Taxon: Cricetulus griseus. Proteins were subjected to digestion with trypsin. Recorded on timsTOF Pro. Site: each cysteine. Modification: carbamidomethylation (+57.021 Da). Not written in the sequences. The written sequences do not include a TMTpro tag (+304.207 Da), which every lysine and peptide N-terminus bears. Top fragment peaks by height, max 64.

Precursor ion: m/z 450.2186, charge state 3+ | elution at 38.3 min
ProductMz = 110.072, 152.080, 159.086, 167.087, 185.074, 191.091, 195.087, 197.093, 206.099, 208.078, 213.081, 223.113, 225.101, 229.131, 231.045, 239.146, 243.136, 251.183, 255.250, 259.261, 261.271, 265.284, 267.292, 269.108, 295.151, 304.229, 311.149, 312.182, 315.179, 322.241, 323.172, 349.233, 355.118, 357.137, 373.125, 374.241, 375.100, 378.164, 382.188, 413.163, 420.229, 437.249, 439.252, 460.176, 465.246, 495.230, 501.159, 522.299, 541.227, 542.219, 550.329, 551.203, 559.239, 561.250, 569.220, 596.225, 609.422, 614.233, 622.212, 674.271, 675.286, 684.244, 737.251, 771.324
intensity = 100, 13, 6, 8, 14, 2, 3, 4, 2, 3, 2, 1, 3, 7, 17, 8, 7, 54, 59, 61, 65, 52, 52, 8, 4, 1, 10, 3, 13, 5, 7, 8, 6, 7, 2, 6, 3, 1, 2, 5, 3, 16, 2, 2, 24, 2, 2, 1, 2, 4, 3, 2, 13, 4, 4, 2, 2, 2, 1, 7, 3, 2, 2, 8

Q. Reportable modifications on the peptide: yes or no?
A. Nope.

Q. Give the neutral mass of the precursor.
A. By the relation M = (m/z − 1.00728) × 3, M is 1347.634 Da.

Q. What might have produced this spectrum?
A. CLPDCSHR
Assignment confidence: almost certain
Other candidates: nothing close

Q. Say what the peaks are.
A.
  110.072 imm(H)
  295.151 y2-NH3+
  312.182 y2+
  382.188 y3-NH3+
  437.249 a1+
  465.246 b1+
  541.227 y4-H2O+
  542.219 y4-NH3+
  550.329 a2+
  559.239 y4+
  674.271 y5+
  771.324 y6+